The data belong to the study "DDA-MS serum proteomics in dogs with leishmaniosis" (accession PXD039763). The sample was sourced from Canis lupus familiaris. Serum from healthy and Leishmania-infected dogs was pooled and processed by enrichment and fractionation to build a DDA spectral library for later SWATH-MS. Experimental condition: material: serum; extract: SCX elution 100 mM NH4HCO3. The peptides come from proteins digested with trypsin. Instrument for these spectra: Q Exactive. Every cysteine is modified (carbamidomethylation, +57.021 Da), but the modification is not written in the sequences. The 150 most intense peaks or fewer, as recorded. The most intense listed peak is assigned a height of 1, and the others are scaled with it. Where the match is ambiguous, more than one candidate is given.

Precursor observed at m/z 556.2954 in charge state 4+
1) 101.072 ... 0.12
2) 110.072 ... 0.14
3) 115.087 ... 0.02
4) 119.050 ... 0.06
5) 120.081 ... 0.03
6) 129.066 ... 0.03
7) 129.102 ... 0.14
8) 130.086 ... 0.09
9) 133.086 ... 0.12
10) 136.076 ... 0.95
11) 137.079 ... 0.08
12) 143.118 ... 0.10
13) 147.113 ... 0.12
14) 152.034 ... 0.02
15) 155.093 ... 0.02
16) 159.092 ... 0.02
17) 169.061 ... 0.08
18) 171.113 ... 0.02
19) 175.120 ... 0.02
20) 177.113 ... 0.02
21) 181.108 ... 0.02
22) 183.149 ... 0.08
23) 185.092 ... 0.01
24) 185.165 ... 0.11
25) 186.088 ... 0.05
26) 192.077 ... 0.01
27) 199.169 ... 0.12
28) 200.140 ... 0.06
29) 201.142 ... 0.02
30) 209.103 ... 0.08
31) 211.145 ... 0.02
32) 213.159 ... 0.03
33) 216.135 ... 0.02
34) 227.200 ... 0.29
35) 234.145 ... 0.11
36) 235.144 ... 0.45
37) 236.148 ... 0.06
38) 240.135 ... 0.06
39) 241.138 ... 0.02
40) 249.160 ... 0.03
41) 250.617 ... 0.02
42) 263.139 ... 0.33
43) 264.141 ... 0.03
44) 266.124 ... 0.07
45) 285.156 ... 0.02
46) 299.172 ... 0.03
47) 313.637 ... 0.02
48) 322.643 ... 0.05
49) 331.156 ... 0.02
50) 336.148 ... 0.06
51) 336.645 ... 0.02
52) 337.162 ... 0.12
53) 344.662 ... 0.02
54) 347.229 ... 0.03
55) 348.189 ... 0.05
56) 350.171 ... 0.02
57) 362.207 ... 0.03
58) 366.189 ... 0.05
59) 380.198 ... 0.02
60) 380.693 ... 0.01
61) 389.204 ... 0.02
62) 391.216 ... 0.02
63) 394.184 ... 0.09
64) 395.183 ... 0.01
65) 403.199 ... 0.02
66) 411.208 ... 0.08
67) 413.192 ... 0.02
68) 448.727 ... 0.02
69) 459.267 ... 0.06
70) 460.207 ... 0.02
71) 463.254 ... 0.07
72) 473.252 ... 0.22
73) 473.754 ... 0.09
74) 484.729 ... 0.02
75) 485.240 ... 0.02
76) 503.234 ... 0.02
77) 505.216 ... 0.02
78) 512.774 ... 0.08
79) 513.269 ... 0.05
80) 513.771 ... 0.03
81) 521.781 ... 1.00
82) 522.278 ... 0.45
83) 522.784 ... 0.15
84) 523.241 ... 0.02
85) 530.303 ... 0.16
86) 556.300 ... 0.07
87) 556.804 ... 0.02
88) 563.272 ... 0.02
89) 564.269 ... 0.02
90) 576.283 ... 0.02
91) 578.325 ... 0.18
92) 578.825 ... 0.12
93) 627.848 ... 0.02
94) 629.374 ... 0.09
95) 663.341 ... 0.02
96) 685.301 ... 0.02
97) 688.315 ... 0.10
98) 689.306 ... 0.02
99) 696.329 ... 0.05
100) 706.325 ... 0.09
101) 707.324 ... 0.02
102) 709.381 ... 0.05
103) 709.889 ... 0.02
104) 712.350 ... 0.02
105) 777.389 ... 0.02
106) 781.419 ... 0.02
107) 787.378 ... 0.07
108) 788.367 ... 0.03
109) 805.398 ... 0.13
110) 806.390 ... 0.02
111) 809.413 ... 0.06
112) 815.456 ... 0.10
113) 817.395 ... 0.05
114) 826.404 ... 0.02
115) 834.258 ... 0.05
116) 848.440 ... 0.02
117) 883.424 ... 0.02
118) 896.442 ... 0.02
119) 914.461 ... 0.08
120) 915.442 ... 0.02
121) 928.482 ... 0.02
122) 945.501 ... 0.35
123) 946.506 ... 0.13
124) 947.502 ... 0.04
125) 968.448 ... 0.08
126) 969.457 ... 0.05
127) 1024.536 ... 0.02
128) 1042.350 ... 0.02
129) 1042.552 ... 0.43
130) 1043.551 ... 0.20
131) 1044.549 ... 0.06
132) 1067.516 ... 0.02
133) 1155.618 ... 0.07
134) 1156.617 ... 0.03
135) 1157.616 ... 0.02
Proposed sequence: GQAHQPSVYVLPPSREELSK
Conf.: 0.99
PTMs: none
Chemical formula: C98H156N28O31
Calculated monoisotopic mass: 2221.1491 Da
Precursor mass error: +1.5 ppm
Share of listed intensity explained: 75%
Backbone bonds with an ion: 13 of 19
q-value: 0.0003
Precursor neutral mass: 2221.152 Da
Assignments:
mz,ion
101.072,Imm-Q
110.072,Imm-H
129.102,y1-H2O
130.086,y1-NH3
136.076,Imm-Y
137.079,Imm-Y isotope
147.113,y1
169.061,b2-NH3
181.108,AH-CO internal
183.149,LP-CO internal
185.092,PS internal
185.165,VL-CO internal
186.088,b2
209.103,AH internal
211.145,LP internal
213.159,VL internal
216.135,y2-H2O
234.145,y2
235.144,VY-CO internal
236.148,VY-CO internal isotope
263.139,VY internal
264.141,VY internal isotope
266.124,HQ internal
337.162,QAH internal
344.662,b7-H2O^2+
347.229,y3
348.189,y9^3+
350.171,SVY internal
362.207,VYV internal
366.189,a4
394.184,b4
395.183,b4 isotope
403.199,b8^2+
473.252,y8^2+
473.754,y8^2+ isotope
484.729,b9^2+
505.216,b5-NH3
512.774,y9-H2O^2+
521.781,y9^2+
522.278,y9^2+ isotope
522.784,y9^2+ 2nd isotope
578.325,y10^2+
578.825,y10^2+ isotope
627.848,y11^2+
688.315,b7-H2O
689.306,b7-NH3
696.329,PPSREE internal
706.325,b7
707.324,b7 isotope
709.381,y12^2+
709.889,y12^2+ isotope
787.378,b8-H2O
788.367,b8-NH3
805.398,b8
809.413,b15^2+
848.440,y7
928.482,y8-NH3
945.501,y8
946.506,y8 isotope
947.502,y8 2nd isotope
968.448,b9
969.457,b9 isotope
1024.536,y9-H2O
1042.552,y9
1043.551,y9 isotope
1044.549,y9 2nd isotope
1067.516,b10
1155.618,y10
1156.617,y10 isotope
1157.616,y10 2nd isotope